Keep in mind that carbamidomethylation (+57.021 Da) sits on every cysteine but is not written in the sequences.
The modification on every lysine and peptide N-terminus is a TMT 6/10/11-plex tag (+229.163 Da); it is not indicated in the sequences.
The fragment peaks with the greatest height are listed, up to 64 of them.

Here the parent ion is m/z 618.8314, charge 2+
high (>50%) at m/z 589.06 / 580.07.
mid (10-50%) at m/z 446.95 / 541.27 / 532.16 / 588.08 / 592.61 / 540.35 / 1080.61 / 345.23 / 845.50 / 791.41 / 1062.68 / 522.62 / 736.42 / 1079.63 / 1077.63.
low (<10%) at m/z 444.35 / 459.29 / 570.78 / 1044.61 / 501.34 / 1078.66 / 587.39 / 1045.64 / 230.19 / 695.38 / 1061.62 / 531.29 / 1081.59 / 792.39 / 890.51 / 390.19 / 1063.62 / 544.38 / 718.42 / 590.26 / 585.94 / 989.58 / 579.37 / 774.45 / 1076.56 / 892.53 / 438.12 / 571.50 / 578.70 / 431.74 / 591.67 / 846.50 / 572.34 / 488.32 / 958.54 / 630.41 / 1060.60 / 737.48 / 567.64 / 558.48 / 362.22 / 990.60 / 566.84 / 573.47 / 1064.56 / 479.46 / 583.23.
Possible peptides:
#1 DRETMISR	95%
Calculated monoisotopic mass: 1235.6495 Da; Bonds covered: 4 of 7; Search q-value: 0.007; Species: Pelagomonas calceolata; Neutral mass: 1235.648 Da
Interpreted peaks: y6 at 736.42, y7 at 892.53, y7^2 at 446.95, b1 at 345.23, b2 at 501.34, b3 at 630.41, b7 at 1062.68, y6-18 at 718.42, b5-17 at 845.50, b6-17 at 958.54, b7-18 at 1044.61, y6 13C at 737.48, b5-17 13C at 846.50, b7 13C at 1063.62

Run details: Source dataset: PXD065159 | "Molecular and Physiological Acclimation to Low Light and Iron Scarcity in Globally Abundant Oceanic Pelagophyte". The sample derives from Pelagomonas calceolata. Sample conditions: strain: CCMP1756; material: cells; medium: Aquil synthetic seawater; mixed conditions: iron replete, deplete and resupply at high and low light, day and night, plus pooled reference; fraction: 9. Proteolysis: trypsin. Instrument = LTQ Orbitrap Velos; fragmentation = CID. Fragments were measured at unit resolution, so match them within 0.5 m/z.